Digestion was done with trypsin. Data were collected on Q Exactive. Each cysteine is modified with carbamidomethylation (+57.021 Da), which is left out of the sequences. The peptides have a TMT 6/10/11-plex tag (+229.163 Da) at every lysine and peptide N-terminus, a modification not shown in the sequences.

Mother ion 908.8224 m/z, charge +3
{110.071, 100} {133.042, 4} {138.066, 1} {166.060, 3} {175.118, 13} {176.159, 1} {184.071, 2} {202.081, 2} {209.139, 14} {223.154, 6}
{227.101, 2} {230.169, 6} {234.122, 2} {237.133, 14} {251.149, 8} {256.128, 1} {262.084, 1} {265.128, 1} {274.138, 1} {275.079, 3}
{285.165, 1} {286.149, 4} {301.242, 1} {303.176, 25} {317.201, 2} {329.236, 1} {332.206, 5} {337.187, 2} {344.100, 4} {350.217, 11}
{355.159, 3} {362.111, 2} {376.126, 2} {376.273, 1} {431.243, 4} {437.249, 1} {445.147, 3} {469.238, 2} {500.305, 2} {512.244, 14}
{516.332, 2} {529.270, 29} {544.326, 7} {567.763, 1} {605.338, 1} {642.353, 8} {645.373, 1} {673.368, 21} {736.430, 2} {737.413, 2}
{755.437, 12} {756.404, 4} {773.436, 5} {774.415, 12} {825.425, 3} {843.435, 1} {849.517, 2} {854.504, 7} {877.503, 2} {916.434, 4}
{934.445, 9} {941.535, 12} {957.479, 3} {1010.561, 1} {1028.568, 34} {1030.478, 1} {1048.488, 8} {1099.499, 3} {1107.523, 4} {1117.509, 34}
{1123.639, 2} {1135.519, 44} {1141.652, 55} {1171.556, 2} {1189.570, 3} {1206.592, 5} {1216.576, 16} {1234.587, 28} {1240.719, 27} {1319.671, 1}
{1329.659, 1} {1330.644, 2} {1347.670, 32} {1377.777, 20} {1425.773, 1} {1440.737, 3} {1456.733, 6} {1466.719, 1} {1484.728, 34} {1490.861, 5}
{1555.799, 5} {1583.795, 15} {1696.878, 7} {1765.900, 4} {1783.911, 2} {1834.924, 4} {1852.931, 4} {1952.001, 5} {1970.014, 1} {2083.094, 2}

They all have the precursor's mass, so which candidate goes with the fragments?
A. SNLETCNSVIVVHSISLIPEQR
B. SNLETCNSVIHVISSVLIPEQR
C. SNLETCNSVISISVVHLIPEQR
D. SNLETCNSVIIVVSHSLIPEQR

The answer is SNLETCNSVIHVISSVLIPEQR, option B. How many b and y ions match? 19 for A, 28 for B, 19 for C and 19 for D.

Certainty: 0.99
Matched peaks:
175.12,y1
303.18,y2
529.27,y4
642.35,y5
755.44,y6
854.50,y7
941.54,y8
1028.57,y9
1141.65,y10
1240.72,y11
1377.78,y12
1490.86,y13
317.20,b1
431.24,b2
544.33,b3
673.37,b4
774.42,b5
934.45,b6
1048.49,b7
1135.52,b8
1234.59,b9
1347.67,b10
1484.73,b11
1583.80,b12
1696.88,b13
1783.91,b14
1970.01,b16
2083.09,b17
285.17,y2-H2O
286.15,y2-NH3
512.24,y4-NH3
1010.56,y9-H2O
1123.64,y10-H2O
737.41,y13-NH3 2+
756.40,b5-H2O
916.43,b6-H2O
1030.48,b7-H2O
1117.51,b8-H2O
1216.58,b9-H2O
1329.66,b10-H2O
1330.64,b10-NH3
1466.72,b11-H2O
1765.90,b14-H2O
1852.93,b15-H2O
1952.00,b16-H2O
516.33,a3
645.37,a4
1107.52,a8
1206.59,a9
1319.67,a10
1456.73,a11
1555.80,a12
184.07,internal NS-H2O
202.08,internal NS
209.14,internal HV-CO
223.15,internal IH-CO
227.10,internal PE
237.13,internal HV
251.15,internal IH
256.13,internal SSV-H2O
262.08,internal TC
274.14,internal SSV
275.08,internal CN
344.10,internal CNS-H2O
350.22,internal VIH
355.16,internal PEQ
362.11,internal CNS
376.13,internal TCN
437.25,internal SVIH
110.07,imm(H)
133.04,imm(C(cam))
230.17,intact tag